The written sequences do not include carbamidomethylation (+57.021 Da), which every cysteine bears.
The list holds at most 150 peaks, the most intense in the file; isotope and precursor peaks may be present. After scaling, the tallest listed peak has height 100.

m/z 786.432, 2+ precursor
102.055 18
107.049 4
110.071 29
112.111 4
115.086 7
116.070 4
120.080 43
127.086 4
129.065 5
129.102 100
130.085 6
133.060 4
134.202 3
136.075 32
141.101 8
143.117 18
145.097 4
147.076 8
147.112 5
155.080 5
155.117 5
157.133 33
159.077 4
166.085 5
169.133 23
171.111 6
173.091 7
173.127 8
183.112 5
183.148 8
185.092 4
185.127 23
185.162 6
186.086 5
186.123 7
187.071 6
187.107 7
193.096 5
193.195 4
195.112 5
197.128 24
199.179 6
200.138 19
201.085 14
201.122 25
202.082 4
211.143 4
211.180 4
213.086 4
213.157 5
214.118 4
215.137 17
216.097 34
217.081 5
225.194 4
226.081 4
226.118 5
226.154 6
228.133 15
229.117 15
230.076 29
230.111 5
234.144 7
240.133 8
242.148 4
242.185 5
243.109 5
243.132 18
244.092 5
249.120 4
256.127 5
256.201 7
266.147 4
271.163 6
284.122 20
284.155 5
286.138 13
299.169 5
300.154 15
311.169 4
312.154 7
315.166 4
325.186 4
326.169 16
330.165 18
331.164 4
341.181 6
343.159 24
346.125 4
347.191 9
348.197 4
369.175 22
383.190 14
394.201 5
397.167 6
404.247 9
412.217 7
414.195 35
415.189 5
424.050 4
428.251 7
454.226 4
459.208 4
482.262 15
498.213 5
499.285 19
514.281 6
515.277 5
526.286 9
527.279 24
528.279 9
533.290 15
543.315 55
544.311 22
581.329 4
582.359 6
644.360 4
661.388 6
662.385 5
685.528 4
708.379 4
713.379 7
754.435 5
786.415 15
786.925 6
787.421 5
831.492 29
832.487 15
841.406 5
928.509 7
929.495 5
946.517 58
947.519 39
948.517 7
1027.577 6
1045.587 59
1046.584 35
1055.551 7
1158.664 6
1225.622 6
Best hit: ALDNIVN[+0.9840]GIKEGLSK
Probability: 99%
Modified residues: deamidation on N7
Intensity explained: 40%
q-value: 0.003
Species: Bacillus subtilis
Marked peaks:
102.06: E immonium
129.10: y1-H2O+
130.09: y1-NH3+
147.11: y1+
157.13: a2+
185.13: b2+
234.14: y2+
286.14: internal-N[+0.9840]GI
300.15: b3+
315.17: internal-KEG
343.16: internal-LDN
397.17: b4-NH3+
404.25: y4+
414.20: b4+
428.25: internal-GIKE
499.29: a5+
515.28: y5-H2O+
527.28: b5+
528.28: b5+ isotope
533.29: y5+
644.36: y6-NH3+
661.39: y6+
713.38: b14++
831.49: y8+
928.51: y9-H2O+
929.50: y9-NH3+
946.52: y9+
947.52: y9+ isotope
948.52: y9+ 2nd isotope
1027.58: y10-H2O+
1045.59: y10+
1046.58: y10+ isotope
1158.66: y11+
1225.62: b12+

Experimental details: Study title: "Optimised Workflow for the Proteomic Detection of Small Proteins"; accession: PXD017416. Derived from Bacillus subtilis subsp. subtilis str. 168. Conditions of this sample: strain: 168 trp+; material: cells (intracellular proteins); extract: Lys-C digest; method: Q Exactive, HCD. Fragmentation by HCD.